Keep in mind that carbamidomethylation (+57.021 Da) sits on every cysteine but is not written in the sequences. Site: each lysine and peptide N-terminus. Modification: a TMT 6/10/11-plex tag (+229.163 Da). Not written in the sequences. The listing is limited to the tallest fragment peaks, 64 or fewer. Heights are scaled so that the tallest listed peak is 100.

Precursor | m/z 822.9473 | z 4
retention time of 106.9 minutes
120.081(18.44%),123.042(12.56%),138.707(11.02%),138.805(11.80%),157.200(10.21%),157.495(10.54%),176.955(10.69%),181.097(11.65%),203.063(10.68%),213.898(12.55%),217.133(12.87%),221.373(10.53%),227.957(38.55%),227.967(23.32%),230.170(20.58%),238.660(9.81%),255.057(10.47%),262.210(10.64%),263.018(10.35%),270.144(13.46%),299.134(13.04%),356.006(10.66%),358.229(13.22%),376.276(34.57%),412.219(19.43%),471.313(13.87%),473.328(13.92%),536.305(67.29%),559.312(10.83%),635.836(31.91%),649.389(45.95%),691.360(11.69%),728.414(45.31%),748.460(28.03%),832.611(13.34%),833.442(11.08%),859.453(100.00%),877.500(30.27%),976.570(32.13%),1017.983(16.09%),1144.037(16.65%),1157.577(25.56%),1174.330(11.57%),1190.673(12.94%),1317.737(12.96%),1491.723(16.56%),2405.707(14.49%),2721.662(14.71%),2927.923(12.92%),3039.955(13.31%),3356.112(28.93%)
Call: QLQEMPSNLLTPTAFAQNVVEVLCK
Reliability: 0.99
Other contenders: nothing close
Mods: only the fixed ones
Chemical formula: C140[13C]8H244N34[15N]2O43S2
Mass error: -1.9 ppm
Matched intensity: 52%
Cleavages seen: 12 of 24
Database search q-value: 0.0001
Neutral mass: 3287.760 Da
Peak annotations: 859.453 b5; 536.305 y2; 649.389 y3; 728.414 b4; 376.276 y1; 976.570 y6; 877.500 y5; 748.460 y4; 1157.577 b8; 230.170 cleaved tag; 412.219 internal PSNL; 120.081 immonium F; 471.313 b2; 270.144 internal PTA; 358.229 b1; 299.134 internal PSN; 1317.737 y9

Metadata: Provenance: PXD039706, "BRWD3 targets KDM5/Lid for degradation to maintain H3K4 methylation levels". The specimen is from Drosophila melanogaster. Experimental condition: material: embryos; time: 18-24 h after egg laying; extract: anti-HA immunoprecipitation; mixed conditions: BRWD3-HA IP and Oregon-R control IP, 3 replicates each. Proteins were subjected to digestion with trypsin. How were the spectra acquired? On Orbitrap Fusion, using HCD.